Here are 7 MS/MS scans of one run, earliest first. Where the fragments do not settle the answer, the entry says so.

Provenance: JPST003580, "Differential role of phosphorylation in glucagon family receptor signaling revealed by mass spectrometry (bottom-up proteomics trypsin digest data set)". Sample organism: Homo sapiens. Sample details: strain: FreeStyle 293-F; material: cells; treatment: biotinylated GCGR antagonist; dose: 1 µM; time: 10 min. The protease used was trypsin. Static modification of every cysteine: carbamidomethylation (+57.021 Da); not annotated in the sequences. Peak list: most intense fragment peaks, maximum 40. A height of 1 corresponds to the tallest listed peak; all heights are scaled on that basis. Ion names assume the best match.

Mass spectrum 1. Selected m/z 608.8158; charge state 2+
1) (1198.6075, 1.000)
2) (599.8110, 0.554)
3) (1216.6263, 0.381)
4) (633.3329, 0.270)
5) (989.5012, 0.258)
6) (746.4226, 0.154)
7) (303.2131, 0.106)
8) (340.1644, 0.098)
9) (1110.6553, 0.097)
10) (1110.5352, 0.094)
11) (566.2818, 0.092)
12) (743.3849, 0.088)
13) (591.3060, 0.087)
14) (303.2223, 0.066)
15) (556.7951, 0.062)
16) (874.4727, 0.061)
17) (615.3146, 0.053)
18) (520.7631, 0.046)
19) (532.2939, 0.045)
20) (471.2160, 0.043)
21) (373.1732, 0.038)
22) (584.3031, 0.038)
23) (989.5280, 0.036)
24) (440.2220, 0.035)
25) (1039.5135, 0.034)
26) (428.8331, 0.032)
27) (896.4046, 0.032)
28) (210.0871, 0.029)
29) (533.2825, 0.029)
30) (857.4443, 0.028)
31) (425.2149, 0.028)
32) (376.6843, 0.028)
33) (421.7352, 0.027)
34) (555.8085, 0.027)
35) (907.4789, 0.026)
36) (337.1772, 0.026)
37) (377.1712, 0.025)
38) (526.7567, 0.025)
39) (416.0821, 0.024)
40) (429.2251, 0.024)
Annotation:
303.2131 → y2
989.5012 → y7
440.2220 → b4
896.4046 → b7-H2O
526.7567 → b8-H2O(2+)
599.8110 → parent-H2O(2+)
1216.6263 → parent
First choice: LNPDCWKRK, very low, 30%

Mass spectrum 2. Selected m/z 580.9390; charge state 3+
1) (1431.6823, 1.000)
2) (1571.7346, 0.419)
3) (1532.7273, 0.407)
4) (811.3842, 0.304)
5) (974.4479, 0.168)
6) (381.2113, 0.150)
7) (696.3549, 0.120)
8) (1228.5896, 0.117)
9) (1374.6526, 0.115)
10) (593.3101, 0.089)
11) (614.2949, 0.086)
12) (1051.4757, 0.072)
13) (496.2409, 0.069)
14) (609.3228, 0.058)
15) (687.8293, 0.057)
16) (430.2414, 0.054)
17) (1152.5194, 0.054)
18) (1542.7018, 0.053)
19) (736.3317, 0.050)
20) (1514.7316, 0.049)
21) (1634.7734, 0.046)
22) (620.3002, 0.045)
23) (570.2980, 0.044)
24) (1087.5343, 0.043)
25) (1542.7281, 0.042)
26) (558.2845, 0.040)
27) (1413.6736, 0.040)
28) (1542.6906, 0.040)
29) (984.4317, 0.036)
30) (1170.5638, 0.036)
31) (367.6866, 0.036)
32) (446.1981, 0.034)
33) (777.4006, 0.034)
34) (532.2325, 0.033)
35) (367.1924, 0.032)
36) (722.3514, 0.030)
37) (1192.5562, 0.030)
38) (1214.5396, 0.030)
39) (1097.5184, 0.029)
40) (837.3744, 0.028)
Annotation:
1374.6526 → y11
687.8293 → y11(2+)
1431.6823 → y12
1532.7273 → y13
1514.7316 → y13-H2O
First choice: AHTGNYKFRCAGCAK, low, 45%

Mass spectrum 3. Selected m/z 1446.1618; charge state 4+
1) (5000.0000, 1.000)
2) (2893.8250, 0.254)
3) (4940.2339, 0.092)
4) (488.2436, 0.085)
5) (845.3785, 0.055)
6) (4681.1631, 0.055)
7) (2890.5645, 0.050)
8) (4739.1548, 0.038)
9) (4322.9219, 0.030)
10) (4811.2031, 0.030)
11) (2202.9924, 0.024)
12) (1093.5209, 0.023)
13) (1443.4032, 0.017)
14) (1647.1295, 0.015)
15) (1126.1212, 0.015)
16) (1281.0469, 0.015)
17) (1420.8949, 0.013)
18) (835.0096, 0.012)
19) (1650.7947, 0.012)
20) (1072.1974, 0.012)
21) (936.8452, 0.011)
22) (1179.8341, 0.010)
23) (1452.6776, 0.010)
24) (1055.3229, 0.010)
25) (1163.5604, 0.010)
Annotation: none
First choice: no peptide assigned

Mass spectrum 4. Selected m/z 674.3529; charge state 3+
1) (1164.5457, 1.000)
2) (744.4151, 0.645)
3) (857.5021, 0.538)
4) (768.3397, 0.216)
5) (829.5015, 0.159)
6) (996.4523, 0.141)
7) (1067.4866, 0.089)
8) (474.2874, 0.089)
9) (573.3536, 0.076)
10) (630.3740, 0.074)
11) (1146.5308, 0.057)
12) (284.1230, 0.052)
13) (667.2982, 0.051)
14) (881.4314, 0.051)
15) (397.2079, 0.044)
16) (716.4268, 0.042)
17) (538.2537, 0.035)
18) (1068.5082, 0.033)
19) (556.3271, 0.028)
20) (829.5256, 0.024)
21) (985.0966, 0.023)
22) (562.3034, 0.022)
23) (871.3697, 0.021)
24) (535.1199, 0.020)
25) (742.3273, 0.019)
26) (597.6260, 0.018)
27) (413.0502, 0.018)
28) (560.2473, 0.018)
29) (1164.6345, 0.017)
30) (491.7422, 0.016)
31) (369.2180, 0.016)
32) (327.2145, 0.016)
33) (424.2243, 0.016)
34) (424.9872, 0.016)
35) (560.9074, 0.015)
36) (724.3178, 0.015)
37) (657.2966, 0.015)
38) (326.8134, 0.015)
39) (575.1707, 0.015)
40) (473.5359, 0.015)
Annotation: none
First choice: unidentified

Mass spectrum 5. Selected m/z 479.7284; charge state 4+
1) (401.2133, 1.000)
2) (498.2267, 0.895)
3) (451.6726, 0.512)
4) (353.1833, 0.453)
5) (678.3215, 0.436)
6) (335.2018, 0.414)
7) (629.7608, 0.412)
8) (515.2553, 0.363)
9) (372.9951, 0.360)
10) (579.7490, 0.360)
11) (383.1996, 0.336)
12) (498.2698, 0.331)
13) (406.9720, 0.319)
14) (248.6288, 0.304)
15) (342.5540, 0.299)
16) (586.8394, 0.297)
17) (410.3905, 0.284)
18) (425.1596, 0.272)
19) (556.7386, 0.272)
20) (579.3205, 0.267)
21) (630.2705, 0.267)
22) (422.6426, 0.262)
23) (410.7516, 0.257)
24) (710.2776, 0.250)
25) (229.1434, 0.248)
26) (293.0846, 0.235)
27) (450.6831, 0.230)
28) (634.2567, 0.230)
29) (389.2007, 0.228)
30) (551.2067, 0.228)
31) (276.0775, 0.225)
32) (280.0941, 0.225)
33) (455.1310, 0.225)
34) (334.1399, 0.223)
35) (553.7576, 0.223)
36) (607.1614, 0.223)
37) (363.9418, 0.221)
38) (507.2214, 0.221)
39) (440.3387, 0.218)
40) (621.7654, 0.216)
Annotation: none
First choice: no reliable match

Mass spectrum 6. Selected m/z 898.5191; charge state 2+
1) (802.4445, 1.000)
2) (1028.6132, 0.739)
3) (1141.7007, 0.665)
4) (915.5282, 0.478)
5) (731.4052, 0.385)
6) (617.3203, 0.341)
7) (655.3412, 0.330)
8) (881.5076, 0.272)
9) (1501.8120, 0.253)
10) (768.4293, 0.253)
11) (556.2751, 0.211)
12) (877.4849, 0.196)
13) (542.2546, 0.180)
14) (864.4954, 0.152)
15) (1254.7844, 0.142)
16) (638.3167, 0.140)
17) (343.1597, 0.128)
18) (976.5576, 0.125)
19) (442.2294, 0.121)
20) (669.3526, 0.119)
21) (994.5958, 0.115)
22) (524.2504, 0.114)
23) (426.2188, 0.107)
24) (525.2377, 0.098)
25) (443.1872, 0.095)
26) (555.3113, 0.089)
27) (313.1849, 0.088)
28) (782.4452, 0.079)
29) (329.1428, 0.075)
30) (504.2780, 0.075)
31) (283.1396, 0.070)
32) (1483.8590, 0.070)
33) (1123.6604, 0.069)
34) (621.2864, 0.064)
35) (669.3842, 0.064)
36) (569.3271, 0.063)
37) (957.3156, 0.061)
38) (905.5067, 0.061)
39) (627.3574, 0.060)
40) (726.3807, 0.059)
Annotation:
504.2780 → y4
731.4052 → y6
802.4445 → y7
915.5282 → y8
1028.6132 → y9
1141.7007 → y10
1254.7844 → y11
1483.8590 → y13
313.1849 → b3
542.2546 → b5
655.3412 → b6
768.4293 → b7
881.5076 → b8
994.5958 → b9
524.2504 → b5-H2O
525.2377 → b5-NH3
638.3167 → b6-NH3
864.4954 → b8-NH3
343.1597 → int. NDI
442.2294 → int. VNDI
443.1872 → int. NVND
First choice: VNVNDIILIALNTDLR, high, 99%
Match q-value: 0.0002; Order not shown by the fragments: V1-V3, N4-D5, L11-N12, T13-R16

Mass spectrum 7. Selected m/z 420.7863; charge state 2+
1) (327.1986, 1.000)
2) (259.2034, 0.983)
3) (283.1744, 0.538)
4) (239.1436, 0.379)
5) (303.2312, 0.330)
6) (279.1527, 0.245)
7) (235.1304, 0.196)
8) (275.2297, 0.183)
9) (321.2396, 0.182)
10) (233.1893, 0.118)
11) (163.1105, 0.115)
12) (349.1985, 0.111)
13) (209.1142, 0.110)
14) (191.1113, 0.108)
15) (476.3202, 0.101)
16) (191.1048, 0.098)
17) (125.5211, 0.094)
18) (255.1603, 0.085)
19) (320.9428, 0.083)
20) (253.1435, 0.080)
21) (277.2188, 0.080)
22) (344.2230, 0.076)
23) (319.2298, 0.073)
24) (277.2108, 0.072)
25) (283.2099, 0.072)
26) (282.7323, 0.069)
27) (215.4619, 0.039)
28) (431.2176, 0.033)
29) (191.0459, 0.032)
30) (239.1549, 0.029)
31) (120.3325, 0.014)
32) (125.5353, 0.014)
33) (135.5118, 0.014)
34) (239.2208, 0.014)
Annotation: none
First choice: no confident match